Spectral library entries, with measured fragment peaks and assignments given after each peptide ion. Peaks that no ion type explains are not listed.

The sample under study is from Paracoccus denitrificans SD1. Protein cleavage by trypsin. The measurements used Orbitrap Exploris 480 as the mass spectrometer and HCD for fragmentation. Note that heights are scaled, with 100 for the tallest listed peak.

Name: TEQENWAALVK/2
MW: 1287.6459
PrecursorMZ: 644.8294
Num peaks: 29
101.07 43 immonium Q
102.06 12 immonium E
129.10 19 y1-H2O
130.09 19 y1-NH3
147.11 43 y1
159.09 17 immonium W
185.16 23 int. LV-CO
203.10 100 a2
213.09 8 b2-H2O
213.16 8 int. LV
228.17 5 y2-H2O
230.11 5 int. EQ-CO
231.10 55 b2
240.10 11 int. EQ-H2O
246.18 24 y2
256.17 5 int. AAL
258.11 12 int. EQ
355.23 5 int. AALV
359.16 11 b3
359.26 17 y3
430.30 25 y4
443.20 5 int. NWAA
501.34 29 y5
520.78 36 y9-H2O++
687.42 18 y6
801.46 32 y7
930.51 33 y8
1041.54 22 y9-NH3
1058.56 39 y9
Chance of being right: 99%

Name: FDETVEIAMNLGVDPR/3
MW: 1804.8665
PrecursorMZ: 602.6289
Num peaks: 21
175.12 16 y1
185.13 2 int. IA
215.14 2 int. EI-CO
229.12 2 int. VE
235.11 3 a2
243.13 3 int. EI
246.09 4 int. MN
263.10 3 b2
272.17 100 y2
317.13 2 int. AMN
475.18 2 b4-H2O
493.19 2 b4
543.29 19 y5
574.25 2 b5-H2O
656.38 4 y6
703.29 2 b6-H2O
721.31 4 b6
753.38 2 y7-NH3
770.41 10 y7
834.39 3 b7
887.40 2 b8-H2O
Chance of being right: 99%

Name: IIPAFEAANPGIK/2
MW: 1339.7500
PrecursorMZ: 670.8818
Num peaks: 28
102.06 4 immonium E
120.08 12 immonium F
129.10 15 y1-H2O
130.09 4 y1-NH3
141.10 51 int. PA-CO
147.11 12 y1
169.10 89 int. PA
191.12 4 int. AF-CO
199.18 60 a2
219.11 4 int. AF
227.18 17 b2
249.12 4 int. FE-CO
277.12 7 int. FE
316.17 24 int. PAF
348.16 3 int. AFE
414.27 42 y4
445.21 17 int. PAFE
473.75 4 y9++
516.24 8 int. PAFEA
528.31 14 y5
557.80 100 y11++
587.28 7 int. PAFEAA
599.35 21 y6
781.42 4 y8-H2O
799.43 39 y8
946.50 76 y9
1017.53 39 y10
1114.59 49 y11
Chance of being right: 99%

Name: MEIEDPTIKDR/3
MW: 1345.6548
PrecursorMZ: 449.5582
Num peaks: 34
102.06 12 immonium E
104.05 87 immonium M
171.11 7 int. PT-CO
175.12 33 y1
181.10 3 int. PT-H2O
197.13 16 int. TI-H2O
199.11 6 int. PT
215.14 56 int. TI
225.12 9 int. EI-H2O
227.07 6 int. ED-H2O
233.10 62 a2
243.13 21 int. EI
245.08 7 int. ED
261.09 47 b2
290.15 8 y2
316.69 6 y5++
356.21 11 y6-H2O++
358.16 13 int. IED
365.22 100 y6++
418.24 22 y3
422.73 19 y7++
478.25 12 y8-H2O++
487.25 13 y8++
531.33 20 y4
543.79 21 y9++
555.31 3 int. PTIKD
599.31 12 y10-H2O++
608.31 9 y10++
632.37 23 y5
711.41 4 y6-H2O
729.42 66 y6
844.45 24 y7
955.48 3 y8-H2O
973.49 23 y8
Chance of being right: 99%

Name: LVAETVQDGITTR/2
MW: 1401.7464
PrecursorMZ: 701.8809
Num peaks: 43
101.07 9 immonium Q
143.12 15 int. VA-CO
171.11 11 int. VA
173.09 9 int. AE-CO
173.13 5 int. TV-CO
175.12 14 y1
185.16 100 a2
201.09 17 int. AE
201.12 5 int. TV
213.09 3 int. ET-H2O
213.16 73 b2
228.13 2 int. VQ
231.10 2 int. ET
244.09 2 int. QD
276.17 5 y2
284.13 10 int. AET-H2O
284.20 21 b3
300.16 5 int. VAE
302.13 15 int. AET
377.21 15 y3
385.24 6 a4
395.71 4 y7++
401.20 6 int. VAET
413.24 6 b4
486.76 2 y9-H2O++
490.30 2 y4
496.28 6 b5-H2O
514.29 4 b5
547.32 41 y5
586.80 5 y11-H2O++
595.34 4 b6-H2O
662.35 27 y6
772.40 4 y7-H2O
773.38 7 y7-NH3
790.41 67 y7
889.47 42 y8
972.52 2 y9-H2O
973.49 4 y9-NH3
990.52 61 y9
1119.56 29 y10
1172.59 8 y11-H2O
1173.58 5 y11-NH3
1190.60 95 y11
Chance of being right: 99%